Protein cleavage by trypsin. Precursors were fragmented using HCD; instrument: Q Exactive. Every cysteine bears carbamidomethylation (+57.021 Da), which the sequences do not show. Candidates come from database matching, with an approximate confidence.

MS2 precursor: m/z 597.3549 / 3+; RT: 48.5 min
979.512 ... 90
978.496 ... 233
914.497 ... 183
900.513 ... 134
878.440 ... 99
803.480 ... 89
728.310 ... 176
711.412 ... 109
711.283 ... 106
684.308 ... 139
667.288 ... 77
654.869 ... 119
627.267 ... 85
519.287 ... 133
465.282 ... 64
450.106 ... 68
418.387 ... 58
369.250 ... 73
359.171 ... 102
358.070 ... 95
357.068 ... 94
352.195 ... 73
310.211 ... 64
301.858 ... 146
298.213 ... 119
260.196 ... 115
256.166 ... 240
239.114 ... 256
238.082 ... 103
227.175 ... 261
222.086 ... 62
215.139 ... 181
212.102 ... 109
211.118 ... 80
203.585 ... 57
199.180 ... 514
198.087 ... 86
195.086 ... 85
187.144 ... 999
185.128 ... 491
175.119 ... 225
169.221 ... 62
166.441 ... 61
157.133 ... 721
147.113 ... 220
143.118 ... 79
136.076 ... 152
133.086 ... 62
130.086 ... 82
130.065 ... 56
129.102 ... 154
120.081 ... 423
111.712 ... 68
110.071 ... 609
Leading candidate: AIAIIIGTHGAAAEQLLK, 99%
PTMs: none | Molecular formula: C81H140N22O23 | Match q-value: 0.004 | Order taken from the database: A1-I2, I6-T8, G10-Q15
Matched peaks:
147.113 → y1
260.196 → y2
187.144 → y3^2+
900.513 → y9
519.287 → y10^2+
654.869 → y13^2+
711.412 → y14^2+
185.128 → b2
256.166 → b3
369.250 → b4
129.102 → y1-18
130.086 → y1-17
465.282 → b10-18^2+
157.133 → a2
195.086 → internal-HG
199.180 → internal-II-28
211.118 → internal-TH-28
227.175 → internal-II
239.114 → internal-TH
298.213 → internal-IAI
110.071 → immonium H